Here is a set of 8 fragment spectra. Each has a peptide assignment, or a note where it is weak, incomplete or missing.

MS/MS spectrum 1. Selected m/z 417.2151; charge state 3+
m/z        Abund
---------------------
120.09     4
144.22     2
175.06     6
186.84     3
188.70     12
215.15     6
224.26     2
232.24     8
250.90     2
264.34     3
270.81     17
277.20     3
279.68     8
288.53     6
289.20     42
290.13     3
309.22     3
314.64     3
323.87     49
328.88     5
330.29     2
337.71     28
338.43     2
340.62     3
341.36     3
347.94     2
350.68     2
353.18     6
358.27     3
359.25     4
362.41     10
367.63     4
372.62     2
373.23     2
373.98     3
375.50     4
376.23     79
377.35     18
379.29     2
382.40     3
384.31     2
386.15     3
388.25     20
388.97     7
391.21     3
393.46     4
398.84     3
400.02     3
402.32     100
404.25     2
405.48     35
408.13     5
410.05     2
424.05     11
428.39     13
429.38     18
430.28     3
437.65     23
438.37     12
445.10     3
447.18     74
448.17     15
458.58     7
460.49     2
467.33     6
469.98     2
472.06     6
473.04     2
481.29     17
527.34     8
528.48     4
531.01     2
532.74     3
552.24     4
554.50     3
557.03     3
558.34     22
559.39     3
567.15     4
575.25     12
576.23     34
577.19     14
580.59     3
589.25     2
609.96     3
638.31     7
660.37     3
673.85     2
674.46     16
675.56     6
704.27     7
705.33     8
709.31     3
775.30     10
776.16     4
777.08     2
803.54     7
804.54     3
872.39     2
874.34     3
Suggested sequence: VGRDVFEASGGR, 99%
Explained peaks: y1+ +R at 175.06, y2+ +G at 232.24, y3+ +G at 289.20, y4+ +S at 376.23, y4++ at 188.70, y5+ +A at 447.18, y7++ +FE at 362.41, b4+ at 428.39, b5+ +V at 527.34, b6+ +F at 674.46, b6++ at 337.71, b7+ +E at 803.54, b7++ at 402.32, b8++ +A at 437.65, b9++ +S at 481.29, y6-H2O+ at 558.34, y6-H2O++ at 279.68, y6+ or y11++ at 576.23, imm(F) at 120.09, y4+ 13C at 377.35, y5+ 13C at 448.17, y6-H2O+ 13C at 559.39, b6+ 13C at 675.56, b7+ 13C at 804.54

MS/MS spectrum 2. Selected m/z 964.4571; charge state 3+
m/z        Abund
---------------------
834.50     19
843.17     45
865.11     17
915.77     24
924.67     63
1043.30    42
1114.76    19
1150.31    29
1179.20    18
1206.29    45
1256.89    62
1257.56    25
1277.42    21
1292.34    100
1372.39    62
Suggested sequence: LGPSEAVSFQYSNSFAYPLAVANVAC(cam)E, 60%
Explained peaks: y10+ at 1043.30, y11+ +Y at 1206.29, y12+ +A at 1277.42, b11+ at 1179.20, b16++ at 843.17, b17++ +Y at 924.67, b21++ at 1114.76, b22++ +A at 1150.31, b24++ +NV at 1256.89, b25++ +A at 1292.34, b26++ +C(cam) at 1372.39, b16-H2O++ at 834.50, b17-H2O++ at 915.77

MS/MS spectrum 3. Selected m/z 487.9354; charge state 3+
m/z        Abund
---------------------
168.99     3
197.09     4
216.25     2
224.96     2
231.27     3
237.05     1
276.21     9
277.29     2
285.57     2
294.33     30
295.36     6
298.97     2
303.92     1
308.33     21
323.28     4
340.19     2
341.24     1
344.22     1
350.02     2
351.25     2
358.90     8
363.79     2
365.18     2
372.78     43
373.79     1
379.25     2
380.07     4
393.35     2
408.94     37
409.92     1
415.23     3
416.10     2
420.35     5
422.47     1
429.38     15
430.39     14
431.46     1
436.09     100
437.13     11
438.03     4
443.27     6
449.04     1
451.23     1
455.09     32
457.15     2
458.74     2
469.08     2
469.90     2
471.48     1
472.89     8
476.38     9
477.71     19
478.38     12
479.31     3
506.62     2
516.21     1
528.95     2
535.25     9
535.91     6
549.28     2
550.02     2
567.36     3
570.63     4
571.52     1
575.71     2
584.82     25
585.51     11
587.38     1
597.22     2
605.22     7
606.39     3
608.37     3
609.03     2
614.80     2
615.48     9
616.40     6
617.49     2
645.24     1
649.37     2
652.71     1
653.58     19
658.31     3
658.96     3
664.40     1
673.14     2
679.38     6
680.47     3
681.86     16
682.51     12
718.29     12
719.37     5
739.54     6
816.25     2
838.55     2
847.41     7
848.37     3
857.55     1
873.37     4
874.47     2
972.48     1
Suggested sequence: VGHALHELDPVFK, 99%
Explained peaks: y3+ +VFK at 393.35, y6+ +LDP at 718.29, y7+ +E at 847.41, y11++ at 653.58, y11+++ at 436.09, y12++ +G at 681.86, y12+++ at 455.09, b4+ at 365.18, b5+ +L at 478.38, b6+ +H at 615.48, b6++ at 308.33, b7++ +E at 372.78, b8++ +L at 429.38, b10++ +DP at 535.25, b3-H2O+ or y2-H2O+ at 276.21, y2+ or b3+ at 294.33, y10++ or b11++ at 584.82, b5+ 13C at 479.31, y6+ 13C at 719.37, y7+ 13C at 848.37

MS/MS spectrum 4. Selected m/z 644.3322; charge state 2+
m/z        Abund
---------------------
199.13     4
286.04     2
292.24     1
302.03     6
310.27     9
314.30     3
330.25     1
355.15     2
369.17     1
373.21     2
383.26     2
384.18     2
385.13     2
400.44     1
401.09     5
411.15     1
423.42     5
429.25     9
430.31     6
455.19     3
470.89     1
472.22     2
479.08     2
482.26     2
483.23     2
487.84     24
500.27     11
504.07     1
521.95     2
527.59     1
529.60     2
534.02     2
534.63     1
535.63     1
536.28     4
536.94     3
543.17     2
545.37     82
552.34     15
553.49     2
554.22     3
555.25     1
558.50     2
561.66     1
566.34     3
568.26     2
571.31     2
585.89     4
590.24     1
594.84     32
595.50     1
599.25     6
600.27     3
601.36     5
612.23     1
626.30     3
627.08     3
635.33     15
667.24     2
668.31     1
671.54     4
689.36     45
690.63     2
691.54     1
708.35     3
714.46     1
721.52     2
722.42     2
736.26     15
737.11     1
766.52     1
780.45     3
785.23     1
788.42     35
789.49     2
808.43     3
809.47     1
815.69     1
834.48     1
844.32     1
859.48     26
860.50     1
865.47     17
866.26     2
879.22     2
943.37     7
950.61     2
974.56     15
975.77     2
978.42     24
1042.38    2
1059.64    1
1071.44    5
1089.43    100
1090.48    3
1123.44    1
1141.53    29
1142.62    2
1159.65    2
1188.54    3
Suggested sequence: VVDDAVHELYK, 99%
Explained peaks: y2+ +YK at 310.27, y3+ +L at 423.42, y4+ +E at 552.34, y5+ +H at 689.36, y6+ +V at 788.42, y7+ +A at 859.48, y8+ +D at 974.56, y8++ at 487.84, y9+ +D at 1089.43, y9++ at 545.37, y10+ +V at 1188.54, y10++ at 594.84, b2+ +VV at 199.13, b3+ +D at 314.30, b4+ +D at 429.25, b5+ +A at 500.27, b6+ +V at 599.25, b7+ +H at 736.26, b8+ +E at 865.47, b9+ +L at 978.42, b10+ +Y at 1141.53, y9-H2O+ at 1071.44, b5-H2O+ at 482.26, a7+ at 708.35, precursor-H2O++ at 635.33, y4+ 13C at 553.49, b6+ 13C at 600.27, b7+ 13C at 737.11, y6+ 13C at 789.49, y7+ 13C at 860.50, y9+ 13C at 1090.48, b10+ 13C at 1142.62

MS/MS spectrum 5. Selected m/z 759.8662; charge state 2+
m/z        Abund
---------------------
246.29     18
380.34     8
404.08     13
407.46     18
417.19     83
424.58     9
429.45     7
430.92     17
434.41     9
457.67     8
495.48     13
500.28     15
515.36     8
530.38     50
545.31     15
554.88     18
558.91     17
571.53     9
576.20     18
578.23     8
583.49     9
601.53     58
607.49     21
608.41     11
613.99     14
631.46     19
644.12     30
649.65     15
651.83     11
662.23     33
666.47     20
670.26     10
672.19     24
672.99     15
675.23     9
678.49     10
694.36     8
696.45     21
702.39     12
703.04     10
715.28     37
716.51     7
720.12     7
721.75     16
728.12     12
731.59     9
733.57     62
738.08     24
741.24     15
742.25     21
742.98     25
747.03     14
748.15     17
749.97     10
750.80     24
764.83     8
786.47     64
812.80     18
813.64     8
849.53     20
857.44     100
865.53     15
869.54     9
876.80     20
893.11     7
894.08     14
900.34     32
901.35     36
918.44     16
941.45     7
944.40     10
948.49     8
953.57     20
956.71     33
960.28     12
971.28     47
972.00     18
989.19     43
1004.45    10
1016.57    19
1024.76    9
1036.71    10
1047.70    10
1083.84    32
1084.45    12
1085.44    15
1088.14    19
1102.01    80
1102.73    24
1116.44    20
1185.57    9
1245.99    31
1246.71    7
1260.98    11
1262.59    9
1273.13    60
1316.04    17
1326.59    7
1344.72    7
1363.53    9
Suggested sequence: ESWC(cam)VANAAIGNAR, 99%
Explained peaks: y2+ +AR at 246.29, y4+ +GN at 417.19, y5+ +I at 530.38, y6+ +A at 601.53, y7+ +A at 672.19, y8+ +N at 786.47, y9+ +A at 857.44, y9++ at 429.45, y10+ +V at 956.71, y11+ +C(cam) at 1116.44, y11++ at 558.91, y12++ +W at 651.83, b5+ at 662.23, b6+ +A at 733.57, b8+ +NA at 918.44, b9+ +A at 989.19, b13+ at 1344.72, b4-H2O+ at 545.31, b5-H2O+ at 644.12, b6-H2O+ at 715.28, b8-H2O+ at 900.34, b8-NH3+ at 901.35, b10-H2O+ at 1084.45, b10-NH3+ at 1085.44, b13-H2O+ at 1326.59, precursor-H2O++ at 750.80

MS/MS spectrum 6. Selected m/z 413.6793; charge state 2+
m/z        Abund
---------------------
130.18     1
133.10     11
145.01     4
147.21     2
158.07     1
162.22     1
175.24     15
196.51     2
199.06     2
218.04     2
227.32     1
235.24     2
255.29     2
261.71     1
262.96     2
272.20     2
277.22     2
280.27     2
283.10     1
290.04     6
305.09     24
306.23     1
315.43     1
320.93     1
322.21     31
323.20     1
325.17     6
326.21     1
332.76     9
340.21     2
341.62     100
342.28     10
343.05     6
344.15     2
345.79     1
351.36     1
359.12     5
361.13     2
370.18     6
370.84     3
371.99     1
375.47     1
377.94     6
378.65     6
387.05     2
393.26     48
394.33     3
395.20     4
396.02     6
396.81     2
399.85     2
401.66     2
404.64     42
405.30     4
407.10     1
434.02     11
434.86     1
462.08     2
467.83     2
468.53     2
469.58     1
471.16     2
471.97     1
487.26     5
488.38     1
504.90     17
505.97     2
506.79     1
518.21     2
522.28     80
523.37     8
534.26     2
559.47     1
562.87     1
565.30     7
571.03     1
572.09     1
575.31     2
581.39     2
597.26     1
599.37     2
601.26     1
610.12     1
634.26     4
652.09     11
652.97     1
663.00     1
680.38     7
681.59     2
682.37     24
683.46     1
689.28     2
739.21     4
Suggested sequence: SGC(cam)EAFR, 99%
Explained peaks: y1+ +R at 175.24, y2+ +F at 322.21, y3+ +A at 393.26, y4+ +E at 522.28, y5+ +C(cam) at 682.37, y5++ at 341.62, y6+ +G at 739.21, y6++ at 370.18, b2+ +SG at 145.01, b3+ +C(cam) at 305.09, b4+ +E at 434.02, b6+ +AF at 652.09, y5-H2O++ at 332.76, b5-H2O+ at 487.26, b6-H2O+ at 634.26, precursor-H2O++ at 404.64, y3+ 13C at 394.33, b4+ 13C at 434.86, b5-H2O+ 13C at 488.38, y4+ 13C at 523.37, b6+ 13C at 652.97, y5+ 13C at 683.46

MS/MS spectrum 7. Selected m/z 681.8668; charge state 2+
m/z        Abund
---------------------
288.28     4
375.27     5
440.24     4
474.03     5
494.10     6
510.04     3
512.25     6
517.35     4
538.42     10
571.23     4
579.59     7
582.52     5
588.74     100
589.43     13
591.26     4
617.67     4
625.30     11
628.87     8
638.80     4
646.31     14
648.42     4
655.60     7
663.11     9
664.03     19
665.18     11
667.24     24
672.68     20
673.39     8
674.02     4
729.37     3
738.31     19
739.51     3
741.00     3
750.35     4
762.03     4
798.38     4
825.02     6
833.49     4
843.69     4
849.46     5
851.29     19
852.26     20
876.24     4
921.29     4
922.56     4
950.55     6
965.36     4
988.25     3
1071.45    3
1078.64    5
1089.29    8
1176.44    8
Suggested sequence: VSPEVIAEYTVR, 99%
Explained peaks: y3+ +TVR at 375.27, y4+ +Y at 538.42, y5+ +E at 667.24, y6+ +A at 738.31, y7+ +I at 851.29, y8+ +V at 950.55, y10+ +PE at 1176.44, y10++ at 588.74, b5+ at 512.25, b6+ +I at 625.30, y7-H2O+ at 833.49, b5-H2O+ at 494.10, b10-H2O+ at 1071.45, precursor-H2O++ at 672.68

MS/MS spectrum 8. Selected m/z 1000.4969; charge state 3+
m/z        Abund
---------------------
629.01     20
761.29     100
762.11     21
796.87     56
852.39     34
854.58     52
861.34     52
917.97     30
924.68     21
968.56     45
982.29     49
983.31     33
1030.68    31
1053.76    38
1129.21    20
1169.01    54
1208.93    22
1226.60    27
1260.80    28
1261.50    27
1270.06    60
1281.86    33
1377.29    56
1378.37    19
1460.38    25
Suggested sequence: VFDVDSGSSVATLEAPPSEVWGIQFHPK, 90%
Explained peaks: y14++ at 796.87, y15++ +E at 861.34, y16++ +L at 917.97, y17++ +T at 968.56, y19++ +VA at 1053.76, y22++ +GSS at 1169.01, y24++ +DS at 1270.06, y26++ +DV at 1377.29

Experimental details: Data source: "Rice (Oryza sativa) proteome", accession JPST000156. Species sampled: Oryza sativa. Shotgun proteogenomics of undifferentiated cultured rice cells to build a proteome database that maps peptides to the rice genome and finds novel gene features. Tryptic digests were analysed unfractionated or after strong cation exchange or isoelectric focusing fractionation. Tryptic digests of cultured rice cell proteins, optionally fractionated by SCX or IEF; nanoLC-MS/MS on an LTQ Orbitrap hybrid ion trap-orbitrap. Protease for the digest: trypsin. Mass spectrometer used: LTQ Orbitrap. MS2 resolution: low (0.5 m/z tolerance).